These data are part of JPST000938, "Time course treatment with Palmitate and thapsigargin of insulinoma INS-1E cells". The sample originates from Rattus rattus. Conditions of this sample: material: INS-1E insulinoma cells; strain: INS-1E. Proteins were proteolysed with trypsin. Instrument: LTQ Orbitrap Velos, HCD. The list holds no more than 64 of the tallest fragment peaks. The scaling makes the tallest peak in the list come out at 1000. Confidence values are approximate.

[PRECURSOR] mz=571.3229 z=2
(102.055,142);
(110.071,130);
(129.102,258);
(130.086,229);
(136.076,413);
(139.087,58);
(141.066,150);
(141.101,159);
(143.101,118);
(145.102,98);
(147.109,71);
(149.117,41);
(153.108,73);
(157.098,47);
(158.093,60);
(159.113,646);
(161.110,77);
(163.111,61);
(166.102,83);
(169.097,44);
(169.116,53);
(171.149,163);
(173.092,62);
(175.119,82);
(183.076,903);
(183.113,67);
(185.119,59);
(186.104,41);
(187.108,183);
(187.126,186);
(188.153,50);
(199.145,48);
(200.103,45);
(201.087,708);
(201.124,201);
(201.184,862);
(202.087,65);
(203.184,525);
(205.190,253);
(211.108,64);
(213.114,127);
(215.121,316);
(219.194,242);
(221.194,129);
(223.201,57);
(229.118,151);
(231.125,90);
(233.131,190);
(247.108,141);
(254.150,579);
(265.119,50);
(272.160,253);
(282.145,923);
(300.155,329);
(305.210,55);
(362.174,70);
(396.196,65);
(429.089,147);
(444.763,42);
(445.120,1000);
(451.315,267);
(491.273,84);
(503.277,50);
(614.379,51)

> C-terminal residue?
It is lysine (K).

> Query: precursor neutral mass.
Result 1140.631 Da; calc: (m/z − 1.00728) × 2.

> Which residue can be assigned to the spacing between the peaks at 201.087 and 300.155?
The step is 99.068; valine (V) has residue mass 99.068 and matches it.

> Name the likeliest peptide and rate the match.
(ac)-ASVVEYK(itraq8), probability 99%

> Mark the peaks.
102.06 → immonium E
136.08 → immonium Y
173.09 → a2
183.08 → b2-H2O
201.09 → b2
202.09 → b2 13C
272.16 → a3
282.15 → b3-H2O
300.16 → b3
305.21 → cleaved tag
451.32 → y1
614.38 → y2

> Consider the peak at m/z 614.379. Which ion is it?
It is y2 at m/z 614.379: the last 2 residues (YK), charge 1+.

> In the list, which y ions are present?
y1 and y2.

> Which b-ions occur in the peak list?
b2 and b3.